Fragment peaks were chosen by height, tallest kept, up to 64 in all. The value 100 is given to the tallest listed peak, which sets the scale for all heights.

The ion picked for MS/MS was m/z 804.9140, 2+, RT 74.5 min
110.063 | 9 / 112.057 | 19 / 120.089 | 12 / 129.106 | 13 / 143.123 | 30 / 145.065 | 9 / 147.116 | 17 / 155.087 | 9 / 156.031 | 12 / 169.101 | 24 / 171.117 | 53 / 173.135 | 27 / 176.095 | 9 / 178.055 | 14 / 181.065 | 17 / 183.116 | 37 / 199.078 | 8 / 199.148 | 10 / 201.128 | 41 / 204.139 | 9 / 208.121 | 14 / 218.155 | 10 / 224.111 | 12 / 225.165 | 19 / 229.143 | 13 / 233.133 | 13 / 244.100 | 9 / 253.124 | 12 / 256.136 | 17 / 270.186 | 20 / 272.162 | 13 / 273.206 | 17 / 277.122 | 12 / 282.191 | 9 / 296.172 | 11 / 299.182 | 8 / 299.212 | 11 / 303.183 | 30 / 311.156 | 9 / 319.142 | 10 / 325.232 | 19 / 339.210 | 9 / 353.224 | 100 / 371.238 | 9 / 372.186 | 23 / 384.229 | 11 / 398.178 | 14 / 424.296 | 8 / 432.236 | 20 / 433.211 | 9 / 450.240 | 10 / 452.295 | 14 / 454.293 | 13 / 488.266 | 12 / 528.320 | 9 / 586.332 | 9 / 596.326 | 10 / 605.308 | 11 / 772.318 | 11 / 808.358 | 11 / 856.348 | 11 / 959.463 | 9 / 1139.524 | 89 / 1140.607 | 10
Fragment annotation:
y2 303.183
y3 432.236
y6 808.358
y9 1139.524
b2 171.117
b3 270.186
b4 371.238
b4-H2O 353.224
b5-H2O 452.295
a2 143.123
Peptide: AVVTVPAYFNDEQR (99%)
Chemical formula: C72H109N19O23; Monoisotopic mass: 1607.7944 Da; Intensity explained: 34%; Backbone bonds with an ion: 7 of 13; Observed mass: 1607.813 Da; Order taken from the database: A1-V2, P6-Y8, F9-D11, Q13-R14

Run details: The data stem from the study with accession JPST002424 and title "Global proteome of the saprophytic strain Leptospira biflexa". The sample: organism: Leptospira biflexa; strain: serovar Patoc strain Patoc 1 (Paris); fraction: gel section 9. The proteins underwent trypsin digestion. Instrument for these spectra: Q Exactive.